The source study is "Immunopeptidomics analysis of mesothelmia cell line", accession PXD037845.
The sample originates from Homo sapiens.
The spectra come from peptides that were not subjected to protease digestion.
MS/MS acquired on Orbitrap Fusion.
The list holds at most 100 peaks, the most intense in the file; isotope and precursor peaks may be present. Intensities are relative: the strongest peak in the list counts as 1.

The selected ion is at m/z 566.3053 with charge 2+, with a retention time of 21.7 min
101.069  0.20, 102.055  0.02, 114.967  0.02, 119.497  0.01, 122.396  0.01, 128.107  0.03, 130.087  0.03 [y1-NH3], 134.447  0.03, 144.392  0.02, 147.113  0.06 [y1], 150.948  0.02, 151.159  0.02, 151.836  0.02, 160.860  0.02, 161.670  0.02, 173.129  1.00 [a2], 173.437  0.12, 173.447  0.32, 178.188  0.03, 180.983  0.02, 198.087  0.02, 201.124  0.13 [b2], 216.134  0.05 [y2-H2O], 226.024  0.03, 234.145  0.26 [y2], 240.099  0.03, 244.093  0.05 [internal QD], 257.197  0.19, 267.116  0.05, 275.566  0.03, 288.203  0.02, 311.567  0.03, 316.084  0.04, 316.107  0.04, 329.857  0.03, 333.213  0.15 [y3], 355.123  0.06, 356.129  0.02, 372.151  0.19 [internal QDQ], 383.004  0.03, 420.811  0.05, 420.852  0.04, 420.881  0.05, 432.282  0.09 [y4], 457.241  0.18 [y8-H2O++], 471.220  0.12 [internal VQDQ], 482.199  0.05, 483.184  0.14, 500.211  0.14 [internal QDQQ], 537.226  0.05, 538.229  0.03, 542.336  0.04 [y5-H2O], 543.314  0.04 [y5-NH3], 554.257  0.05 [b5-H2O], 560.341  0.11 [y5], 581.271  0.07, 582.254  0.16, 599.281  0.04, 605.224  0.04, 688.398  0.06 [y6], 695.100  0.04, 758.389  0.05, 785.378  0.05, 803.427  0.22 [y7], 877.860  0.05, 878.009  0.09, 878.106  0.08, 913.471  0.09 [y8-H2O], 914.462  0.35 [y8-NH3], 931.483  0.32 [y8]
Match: TVQDQQVVSK (very strong)
Modifications: none
Chemical formula: C47H82N14O18
Calculated mass: 1130.5932 Da
Error: +2.6 ppm
Matched intensity: 58%
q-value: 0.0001
Protein: Actin-binding protein WASF3 (WASF3, Q9UPY6)
Position in protein: 105-114
Taxon: Homo sapiens
Measured neutral mass: 1130.596 Da
Residues whose order the peaks leave open: T1-V2